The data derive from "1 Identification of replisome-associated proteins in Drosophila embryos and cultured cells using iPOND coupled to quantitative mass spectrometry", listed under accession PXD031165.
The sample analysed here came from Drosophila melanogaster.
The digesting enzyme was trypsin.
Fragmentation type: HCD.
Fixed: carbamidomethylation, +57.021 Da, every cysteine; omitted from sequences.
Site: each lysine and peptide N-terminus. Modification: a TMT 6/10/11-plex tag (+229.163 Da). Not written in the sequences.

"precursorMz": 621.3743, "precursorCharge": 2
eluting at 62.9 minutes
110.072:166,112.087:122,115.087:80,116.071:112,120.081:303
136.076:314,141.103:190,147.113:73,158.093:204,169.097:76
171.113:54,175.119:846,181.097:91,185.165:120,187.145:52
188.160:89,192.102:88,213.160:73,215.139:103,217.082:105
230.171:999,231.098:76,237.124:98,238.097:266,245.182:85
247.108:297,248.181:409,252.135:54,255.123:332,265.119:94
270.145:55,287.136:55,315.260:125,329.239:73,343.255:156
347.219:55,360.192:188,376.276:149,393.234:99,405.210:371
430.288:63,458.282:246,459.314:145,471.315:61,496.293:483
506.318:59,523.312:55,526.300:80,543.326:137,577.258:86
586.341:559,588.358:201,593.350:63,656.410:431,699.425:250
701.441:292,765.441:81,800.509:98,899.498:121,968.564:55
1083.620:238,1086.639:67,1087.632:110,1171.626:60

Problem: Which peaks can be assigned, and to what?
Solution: 175.119: y(1) +R, 543.326: y(5), 656.410: y(6) +I, 899.498: y(8) +QD, 343.255: b(1) +L, 471.315: b(2) +Q, 586.341: b(3) +D, 699.425: b(4) +I, 968.564: b(7) +PTA, 158.093: y(1)-NH3, 526.300: y(5)-NH3, 315.260: a(1), 252.135: PTA-H2O internal, 270.145: PTA internal, 112.087: Imm-R-NH3, 230.171: cleaved tag

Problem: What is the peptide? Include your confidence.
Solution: LQDIPTAVR
Assignment confidence: 0.99

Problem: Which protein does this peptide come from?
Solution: RNA-directed DNA polymerase (ORF, Q94885), residues 37 to 45.

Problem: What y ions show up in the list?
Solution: y1, y5, y6 and y8.